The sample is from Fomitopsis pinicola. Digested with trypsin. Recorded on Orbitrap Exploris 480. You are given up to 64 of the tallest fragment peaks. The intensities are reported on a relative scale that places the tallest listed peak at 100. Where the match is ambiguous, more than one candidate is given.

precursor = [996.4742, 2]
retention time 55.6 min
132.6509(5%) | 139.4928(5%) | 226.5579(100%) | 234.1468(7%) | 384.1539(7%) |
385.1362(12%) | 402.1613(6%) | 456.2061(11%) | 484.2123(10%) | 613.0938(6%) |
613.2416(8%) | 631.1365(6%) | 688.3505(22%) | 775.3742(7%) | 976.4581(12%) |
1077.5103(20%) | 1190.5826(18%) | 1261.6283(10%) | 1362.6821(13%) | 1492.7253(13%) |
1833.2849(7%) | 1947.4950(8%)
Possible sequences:
1. QGTDVETALTSNSPEDLSK (confidence 0.99)
PTMs: none; Chemical formula: C81H134N22O36; Theoretical neutral mass: 1990.9331 Da; Error: +0.4 ppm; Explained intensity: 49%; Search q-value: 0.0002; Protein match: Mitochondrial aspartate-glutamate transporter AGC1 (FOMPIDRAFT_1022455, S8FQH4); Residues: 644-662
Marked peaks: {"234.15": "y2 +SK", "688.35": "y6", "775.37": "y7 +S", "976.46": "y9 +SN", "1077.51": "y10 +T", "1190.58": "y11 +L", "1261.63": "y12 +A", "1362.68": "y13 +T", "402.16": "b4", "384.15": "b4-18", "385.14": "b4-17", "484.21": "b5-17", "613.24": "b6-17"}